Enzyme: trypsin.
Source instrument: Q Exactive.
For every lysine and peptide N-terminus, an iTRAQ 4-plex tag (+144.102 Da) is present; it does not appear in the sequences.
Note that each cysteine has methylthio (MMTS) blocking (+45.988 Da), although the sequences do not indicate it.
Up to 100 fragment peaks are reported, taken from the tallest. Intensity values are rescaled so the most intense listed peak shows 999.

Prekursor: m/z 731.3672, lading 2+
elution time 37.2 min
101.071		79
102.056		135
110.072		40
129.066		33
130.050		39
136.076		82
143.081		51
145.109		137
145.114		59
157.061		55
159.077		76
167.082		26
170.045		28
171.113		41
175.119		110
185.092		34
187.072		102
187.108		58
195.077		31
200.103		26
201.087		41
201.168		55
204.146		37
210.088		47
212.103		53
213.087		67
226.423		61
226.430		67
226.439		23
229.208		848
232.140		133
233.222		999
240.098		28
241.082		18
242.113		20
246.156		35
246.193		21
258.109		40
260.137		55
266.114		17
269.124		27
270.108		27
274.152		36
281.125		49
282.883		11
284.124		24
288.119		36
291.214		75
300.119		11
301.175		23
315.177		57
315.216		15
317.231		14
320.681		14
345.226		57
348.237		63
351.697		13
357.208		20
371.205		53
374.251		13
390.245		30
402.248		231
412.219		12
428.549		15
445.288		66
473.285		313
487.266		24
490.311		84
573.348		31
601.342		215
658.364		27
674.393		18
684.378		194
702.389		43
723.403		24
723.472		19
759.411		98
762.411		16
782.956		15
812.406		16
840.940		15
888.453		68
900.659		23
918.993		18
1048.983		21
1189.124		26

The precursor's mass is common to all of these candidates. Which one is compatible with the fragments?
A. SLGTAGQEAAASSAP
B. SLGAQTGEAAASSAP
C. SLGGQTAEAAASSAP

Answer: B, SLGAQTGEAAASSAP. Matched b and y ions: 6 for A, 9 for B and 6 for C.

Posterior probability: 0.99
Peak annotations:
mz,ion
187.108,y2
232.140,b1
345.226,b2
402.248,b3
473.285,b4
601.342,b5
702.389,b6
759.411,b7
888.453,b8
684.378,b6-H2O
204.146,a1
317.231,a2
374.251,a3
445.288,a4
573.348,a5
674.393,a6
240.098,internal GEA-H2O
258.109,internal GEA
270.108,internal TGE-H2O
288.119,internal TGE
101.071,Imm-Q
102.056,Imm-E
145.109,intact tag